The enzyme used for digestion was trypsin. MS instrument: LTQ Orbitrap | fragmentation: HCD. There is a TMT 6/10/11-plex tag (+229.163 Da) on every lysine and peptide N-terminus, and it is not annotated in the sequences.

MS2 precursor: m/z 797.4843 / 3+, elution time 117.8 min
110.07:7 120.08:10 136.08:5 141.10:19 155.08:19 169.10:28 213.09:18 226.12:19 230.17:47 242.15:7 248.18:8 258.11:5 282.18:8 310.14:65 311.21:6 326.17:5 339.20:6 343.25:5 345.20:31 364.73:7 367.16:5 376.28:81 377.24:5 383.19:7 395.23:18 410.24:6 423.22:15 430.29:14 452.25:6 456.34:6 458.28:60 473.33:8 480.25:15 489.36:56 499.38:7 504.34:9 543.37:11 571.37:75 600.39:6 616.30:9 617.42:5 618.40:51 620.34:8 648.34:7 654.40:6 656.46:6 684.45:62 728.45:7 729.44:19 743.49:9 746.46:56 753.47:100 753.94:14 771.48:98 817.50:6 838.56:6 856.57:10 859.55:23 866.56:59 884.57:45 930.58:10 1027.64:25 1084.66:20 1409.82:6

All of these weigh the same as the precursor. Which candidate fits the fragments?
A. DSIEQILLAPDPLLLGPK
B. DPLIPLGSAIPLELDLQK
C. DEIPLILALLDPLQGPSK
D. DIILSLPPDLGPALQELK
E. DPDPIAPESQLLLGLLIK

Best fit: D
Match counts for b and y ions: 3 for A, 4 for B, 2 for C, 16 for D and 3 for E.

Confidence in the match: firm
Fragment matches: 376.28: y1; 489.36: y2; 618.40: y3; 746.46: y4; 859.55: y5; 930.58: y6; 1027.64: y7; 1084.66: y8; 1409.82: y11; 753.94: y12++; 345.20: b1; 458.28: b2; 571.37: b3; 684.45: b4; 771.48: b5; 884.57: b6; 600.39: y3-H2O; 728.45: y4-H2O; 729.44: y4-NH3; 364.73: y4-H2O++; 753.47: b5-H2O; 866.56: b6-H2O; 430.29: a2; 543.37: a3; 656.46: a4; 743.49: a5; 856.57: a6; 141.10: internal-PA-CO; 155.08: internal-GP; 169.10: internal-PA; 213.09: internal-PD; 226.12: internal-GPA; 242.15: internal-LQ; 258.11: internal-QE; 282.18: internal-PAL; 310.14: internal-PPD; 326.17: internal-PDL; 339.20: internal-LGPA; 383.19: internal-PDLG; 395.23: internal-SLPP; 410.24: internal-PALQ; 423.22: internal-LPPD; 480.25: internal-PPDLG; 230.17: whole tag